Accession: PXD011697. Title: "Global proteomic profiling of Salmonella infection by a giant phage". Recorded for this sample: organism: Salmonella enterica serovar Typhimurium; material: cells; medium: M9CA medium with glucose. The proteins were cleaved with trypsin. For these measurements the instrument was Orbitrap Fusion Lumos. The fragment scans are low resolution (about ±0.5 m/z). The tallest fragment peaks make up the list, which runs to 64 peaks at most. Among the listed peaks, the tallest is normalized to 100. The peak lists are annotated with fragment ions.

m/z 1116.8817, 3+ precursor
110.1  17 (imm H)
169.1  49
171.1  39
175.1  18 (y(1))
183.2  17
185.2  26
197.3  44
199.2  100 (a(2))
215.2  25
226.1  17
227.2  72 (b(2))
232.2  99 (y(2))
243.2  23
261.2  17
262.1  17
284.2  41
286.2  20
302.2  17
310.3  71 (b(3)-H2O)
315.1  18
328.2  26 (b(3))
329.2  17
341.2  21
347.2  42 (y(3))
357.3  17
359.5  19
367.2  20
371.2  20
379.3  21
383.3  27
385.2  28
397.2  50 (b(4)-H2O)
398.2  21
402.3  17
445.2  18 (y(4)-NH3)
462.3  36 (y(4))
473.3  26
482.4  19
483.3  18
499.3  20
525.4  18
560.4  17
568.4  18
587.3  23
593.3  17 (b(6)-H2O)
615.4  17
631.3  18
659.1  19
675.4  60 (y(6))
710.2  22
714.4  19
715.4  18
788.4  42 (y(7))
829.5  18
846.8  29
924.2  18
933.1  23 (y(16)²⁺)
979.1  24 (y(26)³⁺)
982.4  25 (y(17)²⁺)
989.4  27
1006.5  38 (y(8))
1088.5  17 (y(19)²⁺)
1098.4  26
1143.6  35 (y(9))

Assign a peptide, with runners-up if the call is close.
LLTSPVLYNGDLVVGDSEGYLHW[+31.9898]INVDDGR
ID confidence: 90%

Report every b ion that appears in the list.
b2 and b3.